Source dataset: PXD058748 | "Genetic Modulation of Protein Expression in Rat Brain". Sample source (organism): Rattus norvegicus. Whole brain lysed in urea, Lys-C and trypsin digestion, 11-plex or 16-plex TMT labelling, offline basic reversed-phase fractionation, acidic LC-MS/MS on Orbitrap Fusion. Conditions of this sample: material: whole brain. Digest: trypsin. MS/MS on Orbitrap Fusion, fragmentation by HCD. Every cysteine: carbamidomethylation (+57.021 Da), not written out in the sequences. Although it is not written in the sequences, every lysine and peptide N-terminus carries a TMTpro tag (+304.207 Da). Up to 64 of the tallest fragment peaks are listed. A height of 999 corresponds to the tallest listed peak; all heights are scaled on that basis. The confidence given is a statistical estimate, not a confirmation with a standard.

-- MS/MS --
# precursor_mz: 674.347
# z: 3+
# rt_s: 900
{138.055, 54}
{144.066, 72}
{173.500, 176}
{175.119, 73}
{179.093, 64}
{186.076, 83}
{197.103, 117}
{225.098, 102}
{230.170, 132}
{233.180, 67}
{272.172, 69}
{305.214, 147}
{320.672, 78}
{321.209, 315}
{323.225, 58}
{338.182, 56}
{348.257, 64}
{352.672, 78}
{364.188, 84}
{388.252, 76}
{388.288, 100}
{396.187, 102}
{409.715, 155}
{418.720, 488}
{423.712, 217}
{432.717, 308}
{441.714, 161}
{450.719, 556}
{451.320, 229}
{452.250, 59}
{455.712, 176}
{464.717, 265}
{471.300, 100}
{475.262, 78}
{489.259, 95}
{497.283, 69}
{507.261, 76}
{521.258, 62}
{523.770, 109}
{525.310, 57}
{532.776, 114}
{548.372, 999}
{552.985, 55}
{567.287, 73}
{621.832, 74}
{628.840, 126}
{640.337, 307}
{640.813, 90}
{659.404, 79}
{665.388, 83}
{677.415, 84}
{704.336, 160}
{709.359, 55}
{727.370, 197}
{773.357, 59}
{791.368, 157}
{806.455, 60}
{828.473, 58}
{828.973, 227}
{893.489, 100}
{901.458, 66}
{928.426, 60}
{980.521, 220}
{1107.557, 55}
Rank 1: M(ox)HDSHLSSEEPK
How sure: confident
Elemental formula: C73[13C]14H139N19[15N]4O29S
Monoisotopic mass: 2020.0181 Da
Intensity explained: 41%
Order taken from the database: H2-D3
Marked peaks:
305.214: whole tag
338.182: internal SHL
352.672: b3^2
396.187: b4^2
451.320: y1
452.250: b1
455.712: b5-H2O^2
464.717: b5^2
521.258: b6^2
525.310: b2-CH4SO
548.372: y2
640.337: b3-CH4SO
659.404: y3-H2O
677.415: y3
704.336: b3
727.370: b4-CH4SO
773.357: b4-H2O
791.368: b4
806.455: y4
893.489: y5
928.426: b5
980.521: y6